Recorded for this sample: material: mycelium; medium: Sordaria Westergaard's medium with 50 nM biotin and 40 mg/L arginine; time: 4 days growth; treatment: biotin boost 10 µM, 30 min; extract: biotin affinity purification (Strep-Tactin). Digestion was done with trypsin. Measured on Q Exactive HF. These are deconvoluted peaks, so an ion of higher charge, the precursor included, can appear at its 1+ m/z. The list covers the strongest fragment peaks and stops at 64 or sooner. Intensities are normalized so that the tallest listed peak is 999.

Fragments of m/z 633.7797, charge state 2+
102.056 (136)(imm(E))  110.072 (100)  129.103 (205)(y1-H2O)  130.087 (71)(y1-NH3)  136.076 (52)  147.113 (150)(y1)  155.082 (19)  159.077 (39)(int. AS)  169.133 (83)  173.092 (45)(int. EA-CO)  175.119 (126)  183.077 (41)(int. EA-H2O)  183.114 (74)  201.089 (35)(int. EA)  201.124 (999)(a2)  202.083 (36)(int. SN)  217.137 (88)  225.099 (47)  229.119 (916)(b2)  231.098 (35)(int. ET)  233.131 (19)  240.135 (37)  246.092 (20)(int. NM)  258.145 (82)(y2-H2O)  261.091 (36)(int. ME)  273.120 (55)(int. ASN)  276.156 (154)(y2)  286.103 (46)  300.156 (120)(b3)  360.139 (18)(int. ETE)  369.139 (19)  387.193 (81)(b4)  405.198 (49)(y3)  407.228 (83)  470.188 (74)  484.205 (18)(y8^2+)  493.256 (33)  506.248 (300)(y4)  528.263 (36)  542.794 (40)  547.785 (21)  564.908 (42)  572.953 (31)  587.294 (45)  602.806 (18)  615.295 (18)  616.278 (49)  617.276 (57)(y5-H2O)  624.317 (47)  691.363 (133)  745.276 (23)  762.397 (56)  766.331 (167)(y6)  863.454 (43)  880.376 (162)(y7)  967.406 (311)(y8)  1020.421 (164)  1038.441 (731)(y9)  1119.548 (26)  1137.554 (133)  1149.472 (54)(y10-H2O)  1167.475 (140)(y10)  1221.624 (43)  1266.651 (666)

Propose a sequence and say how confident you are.
VEASNMETEEK (confidence 99%)

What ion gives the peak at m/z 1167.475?
That peak, m/z 1167.475, is y10: the last 10 residues (EASNMETEEK), charge 1+.